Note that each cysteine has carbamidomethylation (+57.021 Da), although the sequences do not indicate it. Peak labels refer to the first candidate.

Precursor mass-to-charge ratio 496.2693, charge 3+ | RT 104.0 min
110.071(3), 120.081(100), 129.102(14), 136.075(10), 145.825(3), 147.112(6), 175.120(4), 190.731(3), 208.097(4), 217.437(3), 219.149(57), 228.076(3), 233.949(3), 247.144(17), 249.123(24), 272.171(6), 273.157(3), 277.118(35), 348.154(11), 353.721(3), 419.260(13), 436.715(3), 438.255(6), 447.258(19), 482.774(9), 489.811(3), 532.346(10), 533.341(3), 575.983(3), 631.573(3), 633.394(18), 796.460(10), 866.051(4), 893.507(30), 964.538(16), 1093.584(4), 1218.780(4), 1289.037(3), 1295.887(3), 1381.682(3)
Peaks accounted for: 147.112 y1, 419.260 y4, 532.346 y5, 633.394 y6, 796.460 y7, 893.507 y8, 447.258 y8++, 964.538 y9, 482.774 y9++, 1093.584 y10, 247.144 b2, 129.102 y1-H2O, 438.255 y8-H2O++, 219.149 a2, 249.123 internal-FE-CO, 273.157 internal-SGK, 277.118 internal-FE, 348.154 internal-FEA, 120.081 Imm-F, 136.075 Imm-Y
Call: FVFEAPYTLSGKK
How sure: 99%
Competing matches: -
Modifications: none; Chemical formula: C72H107N15O19; Bond coverage: 9 of 12; Protein match: Dedicator of cytokinesis protein 11 (DOCK11, Q5JSL3); Protein positions: 1863-1875; Precursor neutral mass: 1485.786 Da; Residues whose order the peaks leave open: F1-V2, S10-K12

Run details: Species of origin: Homo sapiens. Digest: trypsin. Precursors were fragmented using HCD.